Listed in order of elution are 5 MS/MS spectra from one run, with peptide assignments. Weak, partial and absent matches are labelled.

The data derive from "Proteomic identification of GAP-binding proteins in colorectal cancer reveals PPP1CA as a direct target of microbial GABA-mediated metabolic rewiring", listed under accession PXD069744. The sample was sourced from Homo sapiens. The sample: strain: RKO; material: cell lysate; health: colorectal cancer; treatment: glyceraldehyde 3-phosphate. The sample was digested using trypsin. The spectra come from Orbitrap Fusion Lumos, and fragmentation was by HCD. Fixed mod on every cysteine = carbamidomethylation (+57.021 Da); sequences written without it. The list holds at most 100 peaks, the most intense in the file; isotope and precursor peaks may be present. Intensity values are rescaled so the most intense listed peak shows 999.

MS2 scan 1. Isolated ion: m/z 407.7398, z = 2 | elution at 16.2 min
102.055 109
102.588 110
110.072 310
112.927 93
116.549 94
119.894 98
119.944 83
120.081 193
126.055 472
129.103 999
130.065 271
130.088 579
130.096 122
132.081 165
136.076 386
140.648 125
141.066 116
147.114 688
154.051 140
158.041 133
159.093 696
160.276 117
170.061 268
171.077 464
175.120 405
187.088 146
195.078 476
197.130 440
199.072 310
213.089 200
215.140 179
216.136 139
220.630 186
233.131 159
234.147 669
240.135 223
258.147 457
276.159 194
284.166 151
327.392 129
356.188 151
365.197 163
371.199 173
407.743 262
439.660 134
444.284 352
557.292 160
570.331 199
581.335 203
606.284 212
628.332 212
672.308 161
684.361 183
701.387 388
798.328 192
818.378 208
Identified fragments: nothing assigned
Putative peptide: not identified

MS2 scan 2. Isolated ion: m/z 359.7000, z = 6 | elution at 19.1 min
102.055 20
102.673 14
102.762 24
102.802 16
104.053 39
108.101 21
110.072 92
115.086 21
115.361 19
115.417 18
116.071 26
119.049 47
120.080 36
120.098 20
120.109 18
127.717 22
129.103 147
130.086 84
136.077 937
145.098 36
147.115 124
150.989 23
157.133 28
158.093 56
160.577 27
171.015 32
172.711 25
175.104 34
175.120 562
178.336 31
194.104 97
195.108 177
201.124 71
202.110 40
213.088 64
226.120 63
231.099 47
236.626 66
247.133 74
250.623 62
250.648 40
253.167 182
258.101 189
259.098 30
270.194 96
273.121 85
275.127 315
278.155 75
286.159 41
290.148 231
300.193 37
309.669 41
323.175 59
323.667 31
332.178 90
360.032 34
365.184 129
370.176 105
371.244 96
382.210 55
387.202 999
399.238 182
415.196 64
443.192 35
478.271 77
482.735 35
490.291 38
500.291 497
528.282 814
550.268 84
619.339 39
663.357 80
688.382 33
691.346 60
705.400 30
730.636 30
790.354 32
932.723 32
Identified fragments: nothing assigned
Putative peptide: none found

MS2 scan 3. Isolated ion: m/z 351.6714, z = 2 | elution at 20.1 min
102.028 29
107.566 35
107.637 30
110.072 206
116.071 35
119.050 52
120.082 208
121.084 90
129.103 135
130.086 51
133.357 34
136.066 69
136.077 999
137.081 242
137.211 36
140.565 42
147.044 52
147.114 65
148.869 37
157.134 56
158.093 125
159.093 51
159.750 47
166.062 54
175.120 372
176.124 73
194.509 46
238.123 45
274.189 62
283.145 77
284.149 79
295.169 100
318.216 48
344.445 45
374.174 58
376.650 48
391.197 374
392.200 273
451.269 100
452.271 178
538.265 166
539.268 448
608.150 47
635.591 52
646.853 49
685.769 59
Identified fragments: nothing assigned
Putative peptide: no confident match

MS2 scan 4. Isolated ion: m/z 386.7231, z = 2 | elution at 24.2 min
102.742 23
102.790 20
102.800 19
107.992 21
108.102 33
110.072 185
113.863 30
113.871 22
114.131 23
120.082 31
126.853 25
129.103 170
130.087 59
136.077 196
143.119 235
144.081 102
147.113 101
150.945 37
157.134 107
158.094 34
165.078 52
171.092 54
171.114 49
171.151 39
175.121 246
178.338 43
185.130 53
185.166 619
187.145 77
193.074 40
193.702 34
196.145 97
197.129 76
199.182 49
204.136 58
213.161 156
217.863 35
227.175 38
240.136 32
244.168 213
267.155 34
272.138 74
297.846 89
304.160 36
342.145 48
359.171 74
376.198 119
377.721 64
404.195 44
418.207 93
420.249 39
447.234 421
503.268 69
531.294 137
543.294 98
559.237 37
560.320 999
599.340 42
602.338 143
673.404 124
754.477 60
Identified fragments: 129.103 y1-H2O | 130.087 y1-NH3 | 143.119 a2 | 147.113 y1 | 171.114 b2 | 244.168 y2 | 377.721 prec-H2O²⁺ | 404.195 y3 | 503.268 y4 | 602.338 y5
Putative peptide: AVVVCPK - leaning, 80%

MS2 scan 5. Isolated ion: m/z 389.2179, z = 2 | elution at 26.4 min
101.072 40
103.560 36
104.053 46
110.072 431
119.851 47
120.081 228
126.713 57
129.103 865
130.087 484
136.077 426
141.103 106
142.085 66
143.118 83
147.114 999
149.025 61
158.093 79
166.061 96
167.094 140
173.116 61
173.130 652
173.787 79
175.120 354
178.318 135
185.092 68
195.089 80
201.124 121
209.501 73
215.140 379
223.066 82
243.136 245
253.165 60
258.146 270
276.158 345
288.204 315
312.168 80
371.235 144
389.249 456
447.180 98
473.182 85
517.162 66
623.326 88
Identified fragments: nothing assigned
Putative peptide: unidentified